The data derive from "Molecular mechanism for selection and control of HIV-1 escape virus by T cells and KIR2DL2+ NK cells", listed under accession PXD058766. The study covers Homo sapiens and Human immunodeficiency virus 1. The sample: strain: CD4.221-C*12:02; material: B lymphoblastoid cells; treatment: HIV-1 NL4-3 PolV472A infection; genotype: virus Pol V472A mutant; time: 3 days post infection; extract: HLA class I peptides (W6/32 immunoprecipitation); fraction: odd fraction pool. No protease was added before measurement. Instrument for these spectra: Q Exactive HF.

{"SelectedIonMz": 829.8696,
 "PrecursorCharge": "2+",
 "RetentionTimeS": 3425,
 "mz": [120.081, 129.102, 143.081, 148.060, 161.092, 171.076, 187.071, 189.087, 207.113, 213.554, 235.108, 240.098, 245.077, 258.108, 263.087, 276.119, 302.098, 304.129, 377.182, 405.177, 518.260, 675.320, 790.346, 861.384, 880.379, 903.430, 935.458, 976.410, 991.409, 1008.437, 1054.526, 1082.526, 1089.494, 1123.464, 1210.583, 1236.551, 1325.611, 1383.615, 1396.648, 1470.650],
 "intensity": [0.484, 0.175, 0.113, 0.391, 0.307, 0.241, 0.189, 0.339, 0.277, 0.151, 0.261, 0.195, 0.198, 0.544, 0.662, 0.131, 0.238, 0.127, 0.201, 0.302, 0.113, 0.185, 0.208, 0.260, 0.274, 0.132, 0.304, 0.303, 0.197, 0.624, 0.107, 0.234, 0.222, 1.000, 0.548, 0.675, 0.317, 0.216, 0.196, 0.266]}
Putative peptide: TSSFLDQRFQDADE
Confidence: 0.99
Runners-up: n/a
Modifications: none
Monoisotopic mass: 1657.7220 Da
Error: +1.6 ppm
Share of listed intensity explained: 81%
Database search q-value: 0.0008
Precursor neutral mass: 1657.725 Da
Annotation:
y9: 1123.464
y10: 1236.551
y2: 263.087
y8: 1008.437
b10: 1210.583
b3-H2O: 258.108
imm F: 120.081
y1: 148.060
b2: 189.087
b11: 1325.611
a2: 161.092
b8: 935.458
b4-H2O: 405.177
int SF-CO: 207.113
y7: 880.379
y12: 1470.650
int SF: 235.108
b2-H2O: 171.076
int DAD: 302.098
b9: 1082.526
y11: 1383.615
y2-H2O: 245.077
y8-NH3: 991.409
b12: 1396.648
int DA: 187.071
b3: 276.119
b5-H2O: 518.260
a9: 1054.526